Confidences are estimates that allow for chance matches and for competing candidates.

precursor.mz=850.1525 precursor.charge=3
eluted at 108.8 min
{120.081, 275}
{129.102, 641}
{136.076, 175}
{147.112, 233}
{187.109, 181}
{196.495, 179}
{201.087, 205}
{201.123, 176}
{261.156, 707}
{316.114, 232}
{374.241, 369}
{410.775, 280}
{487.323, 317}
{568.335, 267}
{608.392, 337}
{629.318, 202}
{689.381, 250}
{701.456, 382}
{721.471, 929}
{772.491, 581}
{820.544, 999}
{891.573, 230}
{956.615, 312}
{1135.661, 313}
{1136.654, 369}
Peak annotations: 147.112 y1 +K, 261.156 y2 +N, 374.241 y3 +L, 487.323 y4 +I, 701.456 y6 +TL, 772.491 y7 +A, 956.615 y9 +AL, 608.392 b5, 721.471 b6 +I, 820.544 b7 +V, 410.775 b7^2, 891.573 b8 +A, 1135.661 b10 +ED, 568.335 b10^2, 129.102 y1-18, 201.087 int(AE), 316.114 int(AED)
Peptide matches:
- QRPLLIVAEDVDNEALATLILNK (0.99)
Modified residues: none
Molecular formula: C113H194N30O36
Precursor error: +3.3 ppm
Matched intensity: 80%
Bonds covered: 12 of 22
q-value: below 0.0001
Observed mass: 2547.436 Da
Residues the ladder does not order: Q1-L5, E9-D10, V11-E14, A15-L16, T18-L19

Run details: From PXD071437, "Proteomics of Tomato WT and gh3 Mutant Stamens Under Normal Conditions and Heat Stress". The sample material stems from Solanum lycopersicum. Experimental condition: strain: Micro-Tom; material: stamens from 10 mm floral buds. The digest was prepared with trypsin. MS used: Q Exactive.